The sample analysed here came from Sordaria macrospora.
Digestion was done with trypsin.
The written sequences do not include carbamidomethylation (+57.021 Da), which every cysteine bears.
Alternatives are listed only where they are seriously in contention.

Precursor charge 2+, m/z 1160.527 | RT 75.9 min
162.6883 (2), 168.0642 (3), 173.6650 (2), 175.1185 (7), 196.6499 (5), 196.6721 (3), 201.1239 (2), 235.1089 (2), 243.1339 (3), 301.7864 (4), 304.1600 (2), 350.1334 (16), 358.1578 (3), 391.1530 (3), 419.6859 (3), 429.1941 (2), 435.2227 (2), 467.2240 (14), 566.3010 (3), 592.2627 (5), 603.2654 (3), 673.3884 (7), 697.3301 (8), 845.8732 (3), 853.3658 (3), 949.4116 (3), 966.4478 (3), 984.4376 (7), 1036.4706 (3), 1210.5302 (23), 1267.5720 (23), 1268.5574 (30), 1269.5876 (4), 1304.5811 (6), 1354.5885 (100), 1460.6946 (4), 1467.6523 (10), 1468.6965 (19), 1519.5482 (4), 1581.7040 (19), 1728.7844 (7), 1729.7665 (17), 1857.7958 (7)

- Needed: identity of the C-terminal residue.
  Residue: arginine (R).

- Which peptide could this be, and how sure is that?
  YADLEFNISGPESAEMVYER [confident]

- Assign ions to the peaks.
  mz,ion
175.1185,y1
304.1600,y2
467.2240,y3
566.3010,y4
697.3301,y5
984.4376,y8
1210.5302,y10
1267.5720,y11
1354.5885,y12
1467.6523,y13
1581.7040,y14
1728.7844,y15
1857.7958,y16
235.1089,b2
350.1334,b3
592.2627,b5
853.3658,b7
966.4478,b8
949.4116,b8-17
1036.4706,b9-17
201.1239,IS internal
243.1339,LE internal
358.1578,DLE internal
429.1941,ADLE internal